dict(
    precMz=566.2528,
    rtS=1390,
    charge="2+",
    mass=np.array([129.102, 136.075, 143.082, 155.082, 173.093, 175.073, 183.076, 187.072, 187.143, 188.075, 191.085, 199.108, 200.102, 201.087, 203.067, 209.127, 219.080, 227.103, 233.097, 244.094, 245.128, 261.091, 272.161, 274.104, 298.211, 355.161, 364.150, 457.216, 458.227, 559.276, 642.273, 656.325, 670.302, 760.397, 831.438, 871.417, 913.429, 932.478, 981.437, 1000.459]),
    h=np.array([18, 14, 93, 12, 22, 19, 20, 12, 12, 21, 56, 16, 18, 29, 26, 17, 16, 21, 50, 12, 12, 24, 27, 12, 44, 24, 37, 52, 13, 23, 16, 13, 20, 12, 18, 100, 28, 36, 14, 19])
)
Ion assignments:
| m/z | ion |
|---|---|
| 298.211 | y2 +LR(+10.01) |
| 656.325 | y5 +END |
| 871.417 | y8 +GGT |
| 1000.459 | y9 +E |
| 261.091 | b2 +ME |
| 233.097 | a2 |
| 244.094 | int(EGG) |
Sequence: MEGGTENDLR(+10.01)
Confidence: more likely than not
Close rivals: n/a
Neutral mass: 1130.491 Da

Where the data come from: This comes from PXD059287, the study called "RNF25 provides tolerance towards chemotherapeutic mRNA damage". Origin (species): Homo sapiens. For digestion, trypsin was used. Measured on Q Exactive Plus (HCD).